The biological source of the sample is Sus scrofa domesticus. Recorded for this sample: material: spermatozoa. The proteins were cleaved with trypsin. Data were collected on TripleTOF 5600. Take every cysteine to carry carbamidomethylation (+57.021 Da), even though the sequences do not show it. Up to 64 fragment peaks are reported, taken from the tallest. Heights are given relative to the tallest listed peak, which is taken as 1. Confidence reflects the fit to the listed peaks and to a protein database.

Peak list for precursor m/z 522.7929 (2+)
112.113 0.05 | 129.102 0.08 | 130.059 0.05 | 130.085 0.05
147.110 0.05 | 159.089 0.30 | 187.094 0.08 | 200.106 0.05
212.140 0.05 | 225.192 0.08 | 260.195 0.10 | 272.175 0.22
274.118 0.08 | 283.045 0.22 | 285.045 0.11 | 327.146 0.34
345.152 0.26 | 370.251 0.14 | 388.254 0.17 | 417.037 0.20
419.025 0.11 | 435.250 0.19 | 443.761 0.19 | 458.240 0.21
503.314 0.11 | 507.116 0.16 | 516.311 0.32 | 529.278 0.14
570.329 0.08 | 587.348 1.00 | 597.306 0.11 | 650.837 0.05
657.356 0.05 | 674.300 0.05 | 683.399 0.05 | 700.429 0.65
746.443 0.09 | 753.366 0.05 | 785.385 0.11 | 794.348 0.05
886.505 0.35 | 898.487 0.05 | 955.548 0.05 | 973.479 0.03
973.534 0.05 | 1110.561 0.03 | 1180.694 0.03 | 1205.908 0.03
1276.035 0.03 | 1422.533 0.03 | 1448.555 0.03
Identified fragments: 147.110: y1 | 260.195: y2 | 388.254: y3 | 516.311: y4 | 587.348: y5 | 700.429: y6 | 886.505: y7 | 443.761: y7^2 | 973.534: y8 | 345.152: b3 | 458.240: b4 | 529.278: b5 | 785.385: b7 | 898.487: b8 | 129.102: y1-18 | 130.085: y1-17 | 570.329: y5-17 | 683.399: y6-17 | 435.250: y7-17^2 | 955.548: y8-18 | 327.146: b3-18 | 274.118: internal SW | 159.089: imm(W)
Candidate: ASWIAQQIK - 0.99
Mods: none | Elemental formula: C48H77N13O13 | Calculated monoisotopic mass: 1043.5764 Da | Share of listed intensity explained: 68% | Bonds covered: 8 of 8 | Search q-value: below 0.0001 | Protein: Di-N-acetylchitobiase (CTBS, F1SAG3) | Protein's organism: Sus scrofa | Order not fixed by the main ion series: none